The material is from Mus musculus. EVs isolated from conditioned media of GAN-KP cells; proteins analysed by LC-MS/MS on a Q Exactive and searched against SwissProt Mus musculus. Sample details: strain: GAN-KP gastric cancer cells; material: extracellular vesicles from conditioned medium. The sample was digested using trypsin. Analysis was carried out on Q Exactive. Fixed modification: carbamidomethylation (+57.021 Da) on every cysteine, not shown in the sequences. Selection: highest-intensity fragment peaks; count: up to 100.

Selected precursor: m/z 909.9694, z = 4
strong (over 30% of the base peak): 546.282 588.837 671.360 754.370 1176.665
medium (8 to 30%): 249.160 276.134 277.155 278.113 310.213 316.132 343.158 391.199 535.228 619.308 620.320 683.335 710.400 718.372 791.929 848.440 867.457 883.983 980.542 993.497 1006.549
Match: LYNLDVFQYELNNPM(ox)ALYGSVPVLLAHSFHR 90%
Modified residues: oxidation on M15
Chemical formula: C169H250N42O46S
Theoretical neutral mass: 3635.8235 Da
Intensity explained: 82%
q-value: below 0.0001
Protein match: Neutral alpha-glucosidase AB (Ganab, Q8BHN3)
Position in protein: 279-309
Precursor neutral mass: 3635.848 Da
Residues whose order the peaks leave open: L1-Y2, L4-D5, F7-Q8, Y9-M15, A16-L17, G19-V21, P22-V23, S28-R31
What each peak is: 546.28 y4, 683.34 y5, 754.37 y6, 867.46 y7, 980.54 y8, 1176.67 y10, 588.84 y10²⁺, 710.40 y13²⁺, 791.93 y14²⁺, 883.98 y16²⁺, 277.16 b2, 391.20 b3, 619.31 b5, 718.37 b6, 993.50 b8, 249.16 a2, 276.13 int FQ, 278.11 int YN, 310.21 int PVL, 316.13 int PM(ox)A